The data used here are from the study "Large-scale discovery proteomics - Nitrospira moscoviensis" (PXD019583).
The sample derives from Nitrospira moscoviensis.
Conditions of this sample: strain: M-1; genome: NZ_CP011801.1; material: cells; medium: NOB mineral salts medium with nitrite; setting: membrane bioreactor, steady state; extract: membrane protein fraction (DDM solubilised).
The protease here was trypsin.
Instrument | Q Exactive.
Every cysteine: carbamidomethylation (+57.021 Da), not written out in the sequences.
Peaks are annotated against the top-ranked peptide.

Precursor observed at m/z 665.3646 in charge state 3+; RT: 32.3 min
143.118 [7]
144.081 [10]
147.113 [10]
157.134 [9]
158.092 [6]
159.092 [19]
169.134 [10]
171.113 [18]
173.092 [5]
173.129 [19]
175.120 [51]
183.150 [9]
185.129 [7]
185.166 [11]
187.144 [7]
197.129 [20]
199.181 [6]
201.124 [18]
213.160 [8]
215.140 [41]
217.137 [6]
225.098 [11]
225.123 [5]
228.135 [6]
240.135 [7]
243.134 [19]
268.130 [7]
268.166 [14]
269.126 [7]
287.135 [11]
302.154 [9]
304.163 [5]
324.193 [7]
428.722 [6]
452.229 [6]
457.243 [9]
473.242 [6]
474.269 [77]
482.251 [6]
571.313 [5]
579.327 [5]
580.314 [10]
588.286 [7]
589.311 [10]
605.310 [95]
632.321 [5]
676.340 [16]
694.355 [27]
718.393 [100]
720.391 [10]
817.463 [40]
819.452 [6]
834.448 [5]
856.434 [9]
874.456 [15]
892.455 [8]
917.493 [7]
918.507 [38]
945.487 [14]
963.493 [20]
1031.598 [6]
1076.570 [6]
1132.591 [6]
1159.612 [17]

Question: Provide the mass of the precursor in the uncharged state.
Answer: The expression (m/z − 1.00728) × 3 evaluates to 1993.072 Da.

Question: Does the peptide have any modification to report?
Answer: No.

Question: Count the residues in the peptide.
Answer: The peptide is 18 residues long.

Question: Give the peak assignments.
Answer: 175.120 = y1 +R, 304.163 = y2 +E, 474.269 = y4 +GL, 605.310 = y5 +M, 718.393 = y6 +I, 817.463 = y7 +V, 918.507 = y8 +T, 1031.598 = y9 +L, 243.134 = b2 +EI, 694.355 = b6, 892.455 = b8 +PT, 963.493 = b9 +A, 482.251 = b9 2+, 1076.570 = b10 +L, 589.311 = b11 2+ +T, 158.092 = y1-NH3, 287.135 = y2-NH3, 457.243 = y4-NH3, 588.286 = y5-NH3, 225.123 = b2-H2O, 324.193 = b3-H2O, 676.340 = b6-H2O, 945.487 = b9-H2O, 473.242 = b9-H2O 2+, 1159.612 = b11-H2O, 580.314 = b11-H2O 2+, 215.140 = a2, 143.118 = internal GL-CO, 157.134 = internal AL-CO, 171.113 = internal GL, 173.092 = internal TA, 173.129 = internal TV-CO, 185.129 = internal AL, 185.166 = internal IV-CO, 201.124 = internal TV, 213.160 = internal IV, 225.098 = internal HS, 228.135 = internal VQ, 302.154 = internal IMG, 452.229 = internal VQHS

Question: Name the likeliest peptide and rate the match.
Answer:
1) EIVQHSPTALTVIMGLER, probability 99%

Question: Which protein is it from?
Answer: Band 7 domain-containing protein (NITMOv2_1147, A0A0K2G9F0), residues 249 to 266.